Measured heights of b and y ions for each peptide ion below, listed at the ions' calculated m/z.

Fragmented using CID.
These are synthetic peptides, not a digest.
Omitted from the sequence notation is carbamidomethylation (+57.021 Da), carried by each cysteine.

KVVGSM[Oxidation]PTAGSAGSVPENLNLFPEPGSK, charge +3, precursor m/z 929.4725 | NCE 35
1540.801 (2.0) = y14, 1442.731 (92.0) = b16, 1441.732 (88.0) = y13, 1345.678 (49.0) = b15
1344.679 (2.0) = y12, 1329.658 (2.0) = y27^2, 1320.652 (3.0) = b27^2, 1280.123 (1.0) = y26^2
1277.136 (2.0) = b26^2, 1248.626 (2.0) = b25^2, 1246.610 (6.0) = b14, 1230.589 (4.0) = y25^2
1215.637 (5.0) = y11, 1202.078 (25.0) = y24^2, 1200.099 (21.0) = b24^2, 1159.578 (4.0) = b13
1158.562 (4.0) = y23^2, 1135.578 (3.0) = b23^2, 1102.556 (8.0) = b12, 1101.594 (5.0) = y10
1087.052 (74.0) = b22^2, 1085.045 (6.0) = y22^2, 1036.518 (1.0) = y21^2, 1031.519 (5.0) = b11
1013.517 (48.0) = b21^2, 988.510 (19.0) = y9, 985.995 (4.0) = y20^2, 956.975 (9.0) = b20^2
950.476 (4.0) = y19^2, 944.487 (3.0) = b10, 899.954 (23.0) = b19^2, 887.466 (7.0) = b9
878.449 (2.0) = y17^2, 874.467 (15.0) = y8, 843.412 (4.0) = b18^2, 842.931 (4.0) = y16^2
816.428 (4.0) = b8, 814.420 (3.0) = y15^2, 786.390 (3.0) = b17^2, 770.904 (9.0) = y14^2
761.383 (51.0) = y7, 721.869 (100.0) = b16^2, 715.381 (2.0) = b7, 673.343 (33.0) = b15^2
672.843 (2.0) = y12^2, 623.808 (8.0) = b14^2, 618.328 (10.0) = b6, 614.314 (77.0) = y6
580.292 (2.0) = b13^2, 551.782 (3.0) = b12^2, 517.262 (2.0) = y5, 516.263 (1.0) = b11^2
472.747 (2.0) = b10^2, 471.293 (4.0) = b5, 444.236 (1.0) = b9^2, 388.219 (36.0) = y4
327.239 (2.0) = b3

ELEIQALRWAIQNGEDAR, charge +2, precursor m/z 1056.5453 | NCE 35
1937.972 (7.0) = b17, 1869.957 (1.0) = y16, 1866.934 (100.0) = b16, 1751.907 (10.0) = b15
1622.865 (2.0) = b14, 1565.844 (5.0) = b13, 1451.801 (7.0) = b12, 1323.742 (14.0) = b11
1210.658 (9.0) = b10, 1159.549 (20.0) = y10, 1139.621 (4.0) = b9, 992.024 (41.0) = y17^2
973.470 (12.0) = y9, 953.541 (8.0) = b8, 935.482 (8.0) = y16^2, 902.433 (9.0) = y8
876.457 (1.0) = b15^2, 870.961 (39.0) = y15^2, 814.419 (3.0) = y14^2, 811.936 (1.0) = b14^2
797.440 (3.0) = b7, 789.349 (4.0) = y7, 750.389 (3.0) = y13^2, 714.871 (2.0) = y12^2
684.356 (1.0) = b6, 661.290 (5.0) = y6, 658.329 (2.0) = y11^2, 547.247 (4.0) = y5
485.261 (1.0) = b4, 361.183 (2.0) = y3

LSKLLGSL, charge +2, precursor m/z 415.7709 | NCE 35
717.451 (70.0) = y7, 699.440 (38.0) = b7, 630.419 (100.0) = y6, 612.408 (15.0) = b6
555.386 (71.0) = b5, 502.324 (8.0) = y5, 442.302 (13.0) = b4, 389.239 (13.0) = y4
359.229 (8.0) = y7^2, 350.224 (5.0) = b7^2, 329.218 (8.0) = b3, 276.155 (33.0) = y3
219.134 (11.0) = y2, 201.123 (37.0) = b2, 132.102 (14.0) = y1

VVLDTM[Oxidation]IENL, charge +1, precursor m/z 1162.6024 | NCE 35
1063.534 (9.0) = y9, 1031.508 (100.0) = b9, 964.466 (29.0) = y8, 917.465 (89.0) = b8
851.382 (16.0) = y7, 788.422 (68.0) = b7, 736.355 (11.0) = y6, 675.338 (38.0) = b6
635.307 (11.0) = y5, 528.303 (5.0) = b5, 488.271 (1.0) = y4, 427.255 (3.0) = b4